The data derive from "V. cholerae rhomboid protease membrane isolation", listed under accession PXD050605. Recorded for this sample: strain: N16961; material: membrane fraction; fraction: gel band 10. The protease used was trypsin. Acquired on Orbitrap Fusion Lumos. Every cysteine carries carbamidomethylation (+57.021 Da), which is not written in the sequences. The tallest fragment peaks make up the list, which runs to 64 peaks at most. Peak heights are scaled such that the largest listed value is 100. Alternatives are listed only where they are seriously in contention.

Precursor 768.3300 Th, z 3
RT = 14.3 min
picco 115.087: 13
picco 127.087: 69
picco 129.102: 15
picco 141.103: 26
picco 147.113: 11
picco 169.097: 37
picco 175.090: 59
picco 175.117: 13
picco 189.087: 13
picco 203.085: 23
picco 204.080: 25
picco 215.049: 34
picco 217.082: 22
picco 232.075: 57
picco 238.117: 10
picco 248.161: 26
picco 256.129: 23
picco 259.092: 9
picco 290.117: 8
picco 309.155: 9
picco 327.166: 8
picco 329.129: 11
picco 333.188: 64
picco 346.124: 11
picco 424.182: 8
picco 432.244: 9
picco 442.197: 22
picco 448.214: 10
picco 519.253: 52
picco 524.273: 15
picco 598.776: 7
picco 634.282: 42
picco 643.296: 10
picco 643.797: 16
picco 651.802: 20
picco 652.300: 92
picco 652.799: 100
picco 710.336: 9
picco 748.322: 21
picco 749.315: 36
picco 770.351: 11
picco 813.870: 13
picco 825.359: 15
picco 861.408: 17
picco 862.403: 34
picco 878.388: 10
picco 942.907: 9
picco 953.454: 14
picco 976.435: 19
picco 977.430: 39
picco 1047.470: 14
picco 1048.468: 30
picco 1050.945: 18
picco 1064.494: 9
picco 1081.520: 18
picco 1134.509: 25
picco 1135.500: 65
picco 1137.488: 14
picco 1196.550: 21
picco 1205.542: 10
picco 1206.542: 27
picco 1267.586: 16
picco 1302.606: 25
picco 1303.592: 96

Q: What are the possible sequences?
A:
1) AMSEEESNSAAN[+0.9840]QKDADFETK - 90%

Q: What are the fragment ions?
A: 129.102 [y1-H2O], 147.113 [y1], 175.090 [a2], 203.085 [b2], 248.161 [y2], 290.117 [b3], 346.124 [int(SEE)], 524.273 [y4], 598.776 [y10++], 710.336 [y6], 770.351 [y14++], 813.870 [y15++], 825.359 [y7], 878.388 [y16++], 942.907 [y17++], 953.454 [y8], 1050.945 [y19++], 1064.494 [y9-NH3], 1081.520 [y9], 1196.550 [y10], 1267.586 [y11]

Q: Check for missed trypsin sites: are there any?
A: 1 (after K14).

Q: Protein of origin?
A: Sec-independent protein translocase protein TatA (tatA, P57051), residues 42 to 62.